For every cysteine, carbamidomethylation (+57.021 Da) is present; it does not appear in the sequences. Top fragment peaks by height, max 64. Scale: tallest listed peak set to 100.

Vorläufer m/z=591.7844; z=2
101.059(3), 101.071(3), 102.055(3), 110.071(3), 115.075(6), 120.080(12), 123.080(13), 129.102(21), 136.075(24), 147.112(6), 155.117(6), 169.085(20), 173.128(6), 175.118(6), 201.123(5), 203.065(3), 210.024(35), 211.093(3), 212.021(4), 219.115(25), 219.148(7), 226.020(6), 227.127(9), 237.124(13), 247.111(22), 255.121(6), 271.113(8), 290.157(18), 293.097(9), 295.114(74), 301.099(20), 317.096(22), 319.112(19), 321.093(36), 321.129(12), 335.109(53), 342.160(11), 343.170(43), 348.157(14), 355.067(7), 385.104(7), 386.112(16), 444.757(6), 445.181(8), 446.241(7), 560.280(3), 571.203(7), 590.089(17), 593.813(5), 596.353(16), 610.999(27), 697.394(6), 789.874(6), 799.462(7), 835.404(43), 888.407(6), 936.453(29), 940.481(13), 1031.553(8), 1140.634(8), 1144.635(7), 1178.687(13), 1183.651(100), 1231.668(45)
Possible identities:
1. M[Oxidation]VTPYANGWK, fairly confident, 90%
Modifications: oxidation on M1
Chemical formula: C54H79N13O15S
Calculated monoisotopic mass: 1181.5539 Da
Explained intensity: 18%
Order not shown by the fragments: M1-V2, P4-W9
Marked peaks:
101.059(3) [?], 101.071(3) [?], 102.055(3) [?], 110.071(3) [?], 115.075(6) [?], 120.080(12) [?], 123.080(13) [?], 129.102(21) [y1-H2O], 136.075(24) [Y immonium], 147.112(6) [y1], 155.117(6) [?], 169.085(20) [?], 173.128(6) [?], 175.118(6) [?], 201.123(5) [?], 203.065(3) [?], 210.024(35) [?], 211.093(3) [?], 212.021(4) [?], 219.115(25) [a2], 219.148(7) [?], 226.020(6) [?], 227.127(9) [?], 237.124(13) [?], 247.111(22) [b2], 255.121(6) [?], 271.113(8) [?], 290.157(18) [?], 293.097(9) [?], 295.114(74) [?], 301.099(20) [?], 317.096(22) [?], 319.112(19) [?], 321.093(36) [?], 321.129(12) [?], 335.109(53) [?], 342.160(11) [?], 343.170(43) [?], 348.157(14) [b3], 355.067(7) [?], 385.104(7) [?], 386.112(16) [?], 444.757(6) [?], 445.181(8) [?], 446.241(7) [?], 560.280(3) [?], 571.203(7) [?], 590.089(17) [?], 593.813(5) [?], 596.353(16) [?], 610.999(27) [?], 697.394(6) [?], 789.874(6) [?], 799.462(7) [?], 835.404(43) [y7], 888.407(6) [?], 936.453(29) [y8], 940.481(13) [?], 1031.553(8) [?], 1140.634(8) [?], 1144.635(7) [?], 1178.687(13) [?], 1183.651(100) [?], 1231.668(45) [?]

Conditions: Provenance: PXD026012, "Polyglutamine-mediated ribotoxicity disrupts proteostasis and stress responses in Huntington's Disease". Species listed for the study: Homo sapiens and Mus musculus. Sample details: method: HCD, Orbitrap MS/MS peak list (MaxQuant). Proteins were proteolysed with trypsin. Fragment peaks have been charge-reduced to 1+ wherever their charge could be determined.